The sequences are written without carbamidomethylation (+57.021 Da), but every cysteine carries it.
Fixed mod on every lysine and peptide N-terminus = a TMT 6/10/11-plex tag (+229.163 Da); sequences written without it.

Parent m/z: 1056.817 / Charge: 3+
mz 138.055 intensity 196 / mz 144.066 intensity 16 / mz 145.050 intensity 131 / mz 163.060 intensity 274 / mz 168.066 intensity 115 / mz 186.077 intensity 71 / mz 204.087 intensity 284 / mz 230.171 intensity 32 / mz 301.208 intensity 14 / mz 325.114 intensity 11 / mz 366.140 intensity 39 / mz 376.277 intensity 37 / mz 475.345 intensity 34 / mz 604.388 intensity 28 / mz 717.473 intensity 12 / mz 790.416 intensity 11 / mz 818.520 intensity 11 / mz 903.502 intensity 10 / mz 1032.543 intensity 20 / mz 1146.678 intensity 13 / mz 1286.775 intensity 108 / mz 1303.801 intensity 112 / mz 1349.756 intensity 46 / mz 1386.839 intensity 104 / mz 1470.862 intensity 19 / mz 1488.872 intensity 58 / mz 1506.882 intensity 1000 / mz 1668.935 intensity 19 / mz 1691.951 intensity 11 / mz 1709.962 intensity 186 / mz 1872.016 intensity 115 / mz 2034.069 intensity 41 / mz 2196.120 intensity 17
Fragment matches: y1+ +K (376.277), y2+ +V (475.345), y3+ +E (604.388), y4+ +I (717.473), y5+ +T (818.520), b1+ +A (301.208), ox HexNAc fragment (138.055), ox HexNAc fragment (144.066), ox HexNAc-2H2O (168.066), ox HexNAc-H2O (186.077), ox HexNAc (204.087), ox HexHexNAc (366.140), Y0+ (1303.801), Y1+ (1506.882), Y2+ (1709.962), Y3+ (1872.016), Y4+ (2034.069), Y5+ (2196.120), intact tag (230.171)
Assignment: AN[+1864.6342]ATIEVK
Estimated confidence: good
Other possibilities: none
Modifications: an N-glycan of composition HexNAc2Hex9 on N2
Chemical formula: C122[13C]8H220N14[15N]2O72
Backbone bonds with an ion: 6 of 7
Protein match: Neuroplastin (NPTN, Q9Y639)
Position in protein: 228-235
Precursor neutral mass: 3167.429 Da
Stretches of unproven order: N2-A3

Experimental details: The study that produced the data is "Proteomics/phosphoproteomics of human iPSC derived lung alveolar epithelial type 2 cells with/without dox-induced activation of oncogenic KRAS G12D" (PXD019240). Organism of origin: Homo sapiens. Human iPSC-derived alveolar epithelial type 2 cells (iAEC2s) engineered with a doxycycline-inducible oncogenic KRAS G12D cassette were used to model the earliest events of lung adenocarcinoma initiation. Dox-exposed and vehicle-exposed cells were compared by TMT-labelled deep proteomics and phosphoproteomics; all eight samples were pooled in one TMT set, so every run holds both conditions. Sample conditions: strain: iPSC line with NKX2-1 GFP and SFTPC tdTomato reporters; material: iPSC-derived alveolar epithelial type 2 cells; genotype: doxycycline-inducible KRAS G12D in AAVS1; extract: whole proteome; tmt mix: doxycycline vs vehicle. Enzyme used for proteolysis: trypsin. MS instrument: Q Exactive HF-X. Multiply charged fragments may be listed at their singly charged m/z, since the data were charge-deconvoluted.